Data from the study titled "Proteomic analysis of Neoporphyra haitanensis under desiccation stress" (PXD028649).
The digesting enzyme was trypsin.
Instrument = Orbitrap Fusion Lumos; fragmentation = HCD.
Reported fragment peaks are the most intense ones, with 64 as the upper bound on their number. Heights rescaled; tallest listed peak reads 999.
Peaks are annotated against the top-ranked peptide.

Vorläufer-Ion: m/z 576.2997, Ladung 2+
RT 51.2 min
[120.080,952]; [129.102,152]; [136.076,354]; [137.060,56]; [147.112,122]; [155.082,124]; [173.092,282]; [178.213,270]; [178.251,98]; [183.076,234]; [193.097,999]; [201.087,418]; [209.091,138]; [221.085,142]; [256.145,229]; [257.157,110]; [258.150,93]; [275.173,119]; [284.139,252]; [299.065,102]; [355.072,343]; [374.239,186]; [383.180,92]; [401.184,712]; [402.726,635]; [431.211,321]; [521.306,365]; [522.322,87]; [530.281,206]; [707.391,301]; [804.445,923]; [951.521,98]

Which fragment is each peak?
  120.080 Imm-F
  804.445 y6
  402.726 y6^2+
  201.087 b2
  521.306 y4
  431.211 internal FPW
  707.391 y5
  173.092 a2
  284.139 internal PW
  183.076 b2-H2O
  256.145 internal PW-CO
  530.281 internal PWFV
  374.239 y3
  275.173 y2
  951.521 y7
  258.150 y2-NH3

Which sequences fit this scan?
EAFPWFVKQ, probability 0.99

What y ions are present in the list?
y2, y3, y4, y5, y6 and y7.